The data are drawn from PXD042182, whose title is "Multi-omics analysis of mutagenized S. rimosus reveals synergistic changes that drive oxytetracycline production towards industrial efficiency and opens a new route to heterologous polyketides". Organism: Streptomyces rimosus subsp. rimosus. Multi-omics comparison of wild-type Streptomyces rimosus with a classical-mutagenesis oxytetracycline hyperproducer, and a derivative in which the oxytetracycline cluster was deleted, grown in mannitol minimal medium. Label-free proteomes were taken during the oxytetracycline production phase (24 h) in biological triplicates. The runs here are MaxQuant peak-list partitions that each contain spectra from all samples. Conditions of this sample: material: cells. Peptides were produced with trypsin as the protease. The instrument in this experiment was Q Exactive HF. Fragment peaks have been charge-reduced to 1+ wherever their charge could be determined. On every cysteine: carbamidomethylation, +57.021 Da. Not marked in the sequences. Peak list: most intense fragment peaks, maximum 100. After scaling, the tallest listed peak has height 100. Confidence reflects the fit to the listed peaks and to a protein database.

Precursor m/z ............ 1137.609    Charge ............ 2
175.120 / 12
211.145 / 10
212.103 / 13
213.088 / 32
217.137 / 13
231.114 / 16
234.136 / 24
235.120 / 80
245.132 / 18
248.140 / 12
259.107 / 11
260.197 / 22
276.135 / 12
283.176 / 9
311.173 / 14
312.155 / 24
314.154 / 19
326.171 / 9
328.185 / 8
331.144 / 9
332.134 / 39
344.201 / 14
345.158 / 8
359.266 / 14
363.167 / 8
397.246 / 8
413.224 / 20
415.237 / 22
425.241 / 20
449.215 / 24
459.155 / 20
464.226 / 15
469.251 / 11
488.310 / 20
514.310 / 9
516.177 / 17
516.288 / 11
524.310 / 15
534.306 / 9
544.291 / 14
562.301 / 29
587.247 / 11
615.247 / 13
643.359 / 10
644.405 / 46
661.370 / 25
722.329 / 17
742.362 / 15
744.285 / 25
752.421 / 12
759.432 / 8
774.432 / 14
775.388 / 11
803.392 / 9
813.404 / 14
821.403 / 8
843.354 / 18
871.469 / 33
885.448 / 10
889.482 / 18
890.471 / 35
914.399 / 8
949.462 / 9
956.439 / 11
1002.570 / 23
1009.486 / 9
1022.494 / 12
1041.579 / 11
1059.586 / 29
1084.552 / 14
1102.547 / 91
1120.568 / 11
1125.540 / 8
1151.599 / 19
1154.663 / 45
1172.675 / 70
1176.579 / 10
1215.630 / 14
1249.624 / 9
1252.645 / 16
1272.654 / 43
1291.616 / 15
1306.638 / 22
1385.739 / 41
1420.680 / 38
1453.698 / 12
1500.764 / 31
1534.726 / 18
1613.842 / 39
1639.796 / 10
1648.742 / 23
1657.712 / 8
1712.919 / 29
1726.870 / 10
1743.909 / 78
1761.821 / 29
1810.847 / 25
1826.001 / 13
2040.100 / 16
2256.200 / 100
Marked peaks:
* 260.197 = y2 +IK
* 359.266 = y3 +V
* 488.310 = y4 +E
* 644.405 = y6 +GV
* 759.432 = y7 +D
* 890.471 = y8 +M
* 1102.547 = y10 +PD
* 1215.630 = y11 +L
* 1272.654 = y12 +G
* 1385.739 = y13 +L
* 1500.764 = y14 +D
* 1613.842 = y15 +L
* 1712.919 = y16 +V
* 1826.001 = y17 +I
* 2040.100 = y19 +DV
* 235.120 = b2 +HP
* 449.215 = b4 +DV
* 562.301 = b5 +I
* 661.370 = b6 +V
* 889.482 = b8 +LD
* 1002.570 = b9 +L
* 1059.586 = b10 +G
* 1172.675 = b11 +L
* 332.134 = b3-H2O
* 544.291 = b5-H2O
* 643.359 = b6-H2O
* 871.469 = b8-H2O
* 1041.579 = b10-H2O
* 1154.663 = b11-H2O
* 534.306 = a5
* 211.145 = int. LP
* 213.088 = int. PD
* 312.155 = int. PDV
* 326.171 = int. LPD
* 328.185 = int. DVI
* 425.241 = int. PDVI
* 459.155 = int. PDMD
* 516.177 = int. PDMDG
* 524.310 = int. PDVIV
* 615.247 = int. PDMDGV
Sequence: HPDVIVLDLGLPDMDGVEVIK, 99%
Elemental formula: C102H168N24O32S
Calculated mass: 2273.1977 Da
Bonds covered: 15 of 20
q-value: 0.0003
Protein: KDP operon transcriptional regulatory protein KdpE (kdpE, A0ABY3YXN5)
Species: Streptomyces rimosus
Measured neutral mass: 2273.203 Da